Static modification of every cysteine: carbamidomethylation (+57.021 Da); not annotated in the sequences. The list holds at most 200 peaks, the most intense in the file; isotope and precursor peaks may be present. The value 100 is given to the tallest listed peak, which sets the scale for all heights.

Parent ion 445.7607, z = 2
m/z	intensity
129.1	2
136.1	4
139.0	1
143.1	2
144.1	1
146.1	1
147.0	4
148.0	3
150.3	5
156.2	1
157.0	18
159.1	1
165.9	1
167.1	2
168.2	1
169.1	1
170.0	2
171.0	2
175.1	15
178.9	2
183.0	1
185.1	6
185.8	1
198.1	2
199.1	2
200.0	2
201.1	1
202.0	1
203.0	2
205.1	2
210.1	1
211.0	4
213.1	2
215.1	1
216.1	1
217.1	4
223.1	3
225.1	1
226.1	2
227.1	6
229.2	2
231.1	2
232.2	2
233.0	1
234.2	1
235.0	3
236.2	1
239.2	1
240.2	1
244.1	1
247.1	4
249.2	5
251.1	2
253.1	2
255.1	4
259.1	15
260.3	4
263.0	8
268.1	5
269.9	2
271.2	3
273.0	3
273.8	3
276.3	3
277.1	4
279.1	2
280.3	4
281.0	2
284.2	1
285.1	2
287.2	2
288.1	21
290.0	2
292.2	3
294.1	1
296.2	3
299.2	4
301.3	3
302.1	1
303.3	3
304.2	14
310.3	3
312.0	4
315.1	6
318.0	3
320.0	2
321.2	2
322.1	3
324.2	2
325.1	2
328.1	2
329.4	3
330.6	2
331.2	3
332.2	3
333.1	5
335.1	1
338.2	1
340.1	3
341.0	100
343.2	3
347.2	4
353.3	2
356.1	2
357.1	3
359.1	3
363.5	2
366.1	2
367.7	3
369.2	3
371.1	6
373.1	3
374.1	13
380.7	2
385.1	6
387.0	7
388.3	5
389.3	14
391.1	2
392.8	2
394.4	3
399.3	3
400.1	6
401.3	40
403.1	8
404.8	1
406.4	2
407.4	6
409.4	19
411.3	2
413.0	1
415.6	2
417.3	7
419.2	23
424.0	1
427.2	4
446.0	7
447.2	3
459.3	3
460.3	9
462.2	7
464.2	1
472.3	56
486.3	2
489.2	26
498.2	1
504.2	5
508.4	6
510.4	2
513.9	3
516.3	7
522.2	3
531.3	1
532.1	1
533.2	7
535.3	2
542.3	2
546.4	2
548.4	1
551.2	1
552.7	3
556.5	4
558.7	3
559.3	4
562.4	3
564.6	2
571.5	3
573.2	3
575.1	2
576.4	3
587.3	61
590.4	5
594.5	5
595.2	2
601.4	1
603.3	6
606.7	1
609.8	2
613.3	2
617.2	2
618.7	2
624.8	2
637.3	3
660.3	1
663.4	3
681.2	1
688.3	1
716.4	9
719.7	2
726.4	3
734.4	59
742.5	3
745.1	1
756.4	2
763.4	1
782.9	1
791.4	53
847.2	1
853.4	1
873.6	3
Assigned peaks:
m/z 175.1: y_1 +R
m/z 288.1: y_2 +L
m/z 401.3: y_3 +L
m/z 472.3: y_4 +A
m/z 587.3: y_5 +D
m/z 734.4: y_6 +F
m/z 791.4: y_7 +G
m/z 157.0: b_2 +VG
m/z 304.2: b_3 +F
m/z 419.2: b_4 +D
m/z 603.3: b_6 +AL
m/z 716.4: b_7 +L
Proposed peptide: VGFDALLR - confident, 99%
Modifications: none
Matched intensity: 36%
Cleavages seen: 7 of 7
Order taken from the database: none

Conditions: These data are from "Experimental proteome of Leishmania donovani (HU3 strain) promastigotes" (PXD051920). Biological source: Leishmania donovani. Conditions of this sample: strain: HU3; material: promastigote cells; time: mid-logarithmic growth phase; medium: RPMI with 10% fetal bovine serum and hemin. Enzymatic digestion was performed using trypsin. What were the spectra measured on? LTQ Orbitrap Velos. Fragment masses are of low resolution, good to about 0.5 m/z.